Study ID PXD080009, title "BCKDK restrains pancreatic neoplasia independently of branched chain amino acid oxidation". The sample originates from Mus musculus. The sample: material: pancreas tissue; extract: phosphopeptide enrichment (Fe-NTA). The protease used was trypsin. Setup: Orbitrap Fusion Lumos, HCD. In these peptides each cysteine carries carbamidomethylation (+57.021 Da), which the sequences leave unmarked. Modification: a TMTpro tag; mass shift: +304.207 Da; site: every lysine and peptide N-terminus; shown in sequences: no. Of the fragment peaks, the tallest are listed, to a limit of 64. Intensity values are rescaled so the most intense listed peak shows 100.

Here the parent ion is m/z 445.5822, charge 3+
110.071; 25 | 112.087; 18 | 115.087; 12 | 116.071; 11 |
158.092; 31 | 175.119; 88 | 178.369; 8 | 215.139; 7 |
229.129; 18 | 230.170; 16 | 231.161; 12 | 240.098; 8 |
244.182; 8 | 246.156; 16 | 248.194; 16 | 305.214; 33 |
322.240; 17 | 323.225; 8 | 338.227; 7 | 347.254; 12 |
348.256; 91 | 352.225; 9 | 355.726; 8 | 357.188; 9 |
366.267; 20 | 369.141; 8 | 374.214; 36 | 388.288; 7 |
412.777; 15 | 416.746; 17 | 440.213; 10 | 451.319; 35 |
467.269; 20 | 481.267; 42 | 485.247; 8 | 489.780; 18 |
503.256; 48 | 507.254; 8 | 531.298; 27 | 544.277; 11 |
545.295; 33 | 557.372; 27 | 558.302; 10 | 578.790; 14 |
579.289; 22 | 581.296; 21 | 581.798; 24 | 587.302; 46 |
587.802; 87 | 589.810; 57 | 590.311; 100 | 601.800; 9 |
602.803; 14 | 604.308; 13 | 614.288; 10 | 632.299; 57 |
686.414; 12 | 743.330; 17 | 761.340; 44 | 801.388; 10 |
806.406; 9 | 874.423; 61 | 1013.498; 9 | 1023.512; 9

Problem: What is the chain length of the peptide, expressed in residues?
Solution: Residue count: 8.

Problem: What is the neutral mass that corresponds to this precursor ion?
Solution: 1333.725 Da, the result of (m/z minus 1.00728) times 3.

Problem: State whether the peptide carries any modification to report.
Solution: No, there is none to report.

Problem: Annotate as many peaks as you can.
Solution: 112.087 -> Imm-R-NH3, 158.092 -> y1-NH3, 175.119 -> y1, 229.129 -> y2-NH3, 231.161 -> b1²⁺, 246.156 -> y2, 305.214 -> intact tag, 352.225 -> b3²⁺, 357.188 -> y3-NH3, 374.214 -> y3, 416.746 -> b4²⁺, 481.267 -> b5²⁺, 485.247 -> y4-H2O, 503.256 -> y4, 545.295 -> b6²⁺, 557.372 -> b2-NH3, 614.288 -> y5-H2O, 632.299 -> y5, 686.414 -> b3-NH3, 743.330 -> y6-H2O, 761.340 -> y6, 874.423 -> y7

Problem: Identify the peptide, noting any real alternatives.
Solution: RLEEEQAR
Reliability: 99%